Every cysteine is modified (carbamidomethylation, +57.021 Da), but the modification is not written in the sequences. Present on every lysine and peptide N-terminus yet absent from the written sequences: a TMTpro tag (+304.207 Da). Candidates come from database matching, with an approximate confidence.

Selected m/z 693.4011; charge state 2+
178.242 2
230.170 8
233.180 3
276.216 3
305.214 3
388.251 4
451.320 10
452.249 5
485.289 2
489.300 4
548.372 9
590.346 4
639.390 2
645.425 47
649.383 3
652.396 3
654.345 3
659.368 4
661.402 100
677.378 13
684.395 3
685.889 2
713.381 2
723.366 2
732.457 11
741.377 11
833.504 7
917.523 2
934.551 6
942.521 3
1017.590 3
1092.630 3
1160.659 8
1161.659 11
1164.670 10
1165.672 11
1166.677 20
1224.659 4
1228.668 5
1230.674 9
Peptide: M[+15.9949]TTSPPK
How sure: high, 99%
Chemical formula: C48[13C]14H106N10[15N]4O18S | Monoisotopic mass: 1384.7881 Da | Bonds covered: 6 of 6 | From protein: E3 ubiquitin-protein ligase UBR4 (UBR4, Q5T4S7) | Neutral mass: 1384.788 Da
Peak annotations:
y1	451.320
y2	548.372
y3	645.425
y4	732.457
y5	833.504
y6	934.551
b1	452.249
b3	654.345
b4	741.377
y6-17	917.523
b2-64	489.300
b3-64	590.346
b4-64	677.378
b4-18	723.366
a4	713.381
precursor-64^2+	661.402
precursor-18^2+	684.395
tag ion	305.214

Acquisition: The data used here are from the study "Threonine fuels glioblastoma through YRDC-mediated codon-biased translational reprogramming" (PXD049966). The material is from Homo sapiens. Sample conditions: strain: GSC456; material: glioblastoma stem cells; health: glioblastoma; fraction: 04. The digestion used trypsin. Which instrument and fragmentation? Orbitrap Fusion Lumos and HCD.